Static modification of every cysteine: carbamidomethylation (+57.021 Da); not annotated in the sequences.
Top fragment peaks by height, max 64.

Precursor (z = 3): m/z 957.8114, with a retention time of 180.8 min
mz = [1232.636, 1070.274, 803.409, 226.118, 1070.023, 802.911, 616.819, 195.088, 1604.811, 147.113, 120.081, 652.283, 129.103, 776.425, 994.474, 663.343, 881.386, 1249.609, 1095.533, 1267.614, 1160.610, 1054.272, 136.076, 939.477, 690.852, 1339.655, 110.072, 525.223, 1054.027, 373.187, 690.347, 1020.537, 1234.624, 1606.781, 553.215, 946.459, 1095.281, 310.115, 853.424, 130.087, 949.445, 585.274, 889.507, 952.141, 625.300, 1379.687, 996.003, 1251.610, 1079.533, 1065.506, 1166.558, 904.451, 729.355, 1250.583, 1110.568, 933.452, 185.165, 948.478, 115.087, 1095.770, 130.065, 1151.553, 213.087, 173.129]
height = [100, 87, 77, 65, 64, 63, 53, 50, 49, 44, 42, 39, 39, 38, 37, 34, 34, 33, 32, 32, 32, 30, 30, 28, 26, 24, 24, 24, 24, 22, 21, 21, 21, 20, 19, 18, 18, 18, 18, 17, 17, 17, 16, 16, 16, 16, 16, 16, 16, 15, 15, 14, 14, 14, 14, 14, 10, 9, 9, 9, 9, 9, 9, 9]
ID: GHN(deam)GWVTQIATTPQFPDMILSASRDK
Match probability: 0.99
Modifications: deamidation on N3
Cleavages seen: 16 of 25
Protein: Small ribosomal subunit protein RACK1 (RACK1, P63244)
Location: 13-38
Protein's organism: Homo sapiens
Neutral mass: 2870.412 Da
Stretches of unproven order: G1-H2, G4-W5, T7-Q8, P13-Q14, P16-D17, S21-D25
Interpreted peaks: 147.113 y_1; 663.343 y_6; 776.425 y_7; 889.507 y_8; 1020.537 y_9; 1232.636 y_11; 616.819 y_11^2; 1379.687 y_12; 690.347 y_12^2; 1604.811 y_14; 802.911 y_14^2; 853.424 y_15^2; 939.477 y_17^2; 996.003 y_18^2; 1110.568 y_20^2; 195.088 b_2; 310.115 b_3; 553.215 b_5; 652.283 b_6; 881.386 b_8; 994.474 b_9; 1065.506 b_10; 1166.558 b_11; 1267.614 b_12; 129.103 y_1-18; 130.087 y_1-17; 1249.609 b_12-18; 1250.583 b_12-17; 625.300 b_12-18^2; 525.223 a_5; 952.141 precursor-17^3; 213.087 PD internal; 226.118 PQ internal; 373.187 PQF internal; 110.072 immonium H; 120.081 immonium F; 690.852 y_12^2 iso1; 803.409 y_14^2 iso1

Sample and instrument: The sample material stems from Homo sapiens. Experimental condition: method: Q Exactive, LC-MS/MS. Proteins were digested with trypsin. Fragmentation technique: HCD.